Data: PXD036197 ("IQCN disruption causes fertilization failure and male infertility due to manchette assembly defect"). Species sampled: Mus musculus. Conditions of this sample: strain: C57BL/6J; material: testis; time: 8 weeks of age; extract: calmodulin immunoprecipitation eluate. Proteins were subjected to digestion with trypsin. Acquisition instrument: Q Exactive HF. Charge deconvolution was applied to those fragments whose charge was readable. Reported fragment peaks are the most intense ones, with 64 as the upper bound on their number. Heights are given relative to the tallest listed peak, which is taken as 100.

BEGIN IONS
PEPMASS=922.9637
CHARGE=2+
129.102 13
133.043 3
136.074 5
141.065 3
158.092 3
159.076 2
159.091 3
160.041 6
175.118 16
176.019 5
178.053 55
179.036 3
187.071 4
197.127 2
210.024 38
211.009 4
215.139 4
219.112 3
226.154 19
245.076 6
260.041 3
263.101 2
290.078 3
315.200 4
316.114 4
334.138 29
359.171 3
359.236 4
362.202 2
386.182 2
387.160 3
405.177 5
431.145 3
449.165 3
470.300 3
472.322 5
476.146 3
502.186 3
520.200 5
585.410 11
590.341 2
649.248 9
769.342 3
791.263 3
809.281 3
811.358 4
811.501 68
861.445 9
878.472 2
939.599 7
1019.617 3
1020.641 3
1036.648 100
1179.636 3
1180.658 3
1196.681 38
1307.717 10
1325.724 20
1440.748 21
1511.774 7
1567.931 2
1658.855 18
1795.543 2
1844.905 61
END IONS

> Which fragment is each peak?
175.118	y1 +R
359.236	y3 +AI
472.322	y4 +L
585.410	y5 +L
811.501	y7 +PE
939.599	y8 +K
470.300	y8++
1036.648	y9 +P
1196.681	y10 +C(cam)
1325.724	y11 +E
1440.748	y12 +D
1511.774	y13 +A
1658.855	y14 +F
187.071	b2 +AD
334.138	b3 +F
405.177	b4 +A
520.200	b5 +D
649.248	b6 +E
809.281	b7 +C(cam)
158.092	y1-NH3
1019.617	y9-NH3
1179.636	y10-NH3
590.341	y10-NH3++
1307.717	y11-H2O
387.160	b4-H2O
502.186	b5-H2O
791.263	b7-H2O
159.076	a2
1844.905	prec
219.112	internal-FA
226.154	internal-PK
245.076	internal-DE
263.101	internal-DF
290.078	internal-EC(cam)
316.114	internal-ADE
386.182	internal-C(cam)PK
449.165	internal-DFAD
476.146	internal-ADEC(cam)
133.043	imm. C(cam)

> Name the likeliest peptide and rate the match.
ADFADEC(cam)PKPELLAIR
Match confidence: 99%
Alternative assignments: none

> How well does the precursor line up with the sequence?
Referenced to the computed m/z of 922.9642, the error is -0.5 ppm.

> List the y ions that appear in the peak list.
y1, y3, y4, y5, y7, y8, y9, y10, y11, y12, y13 and y14.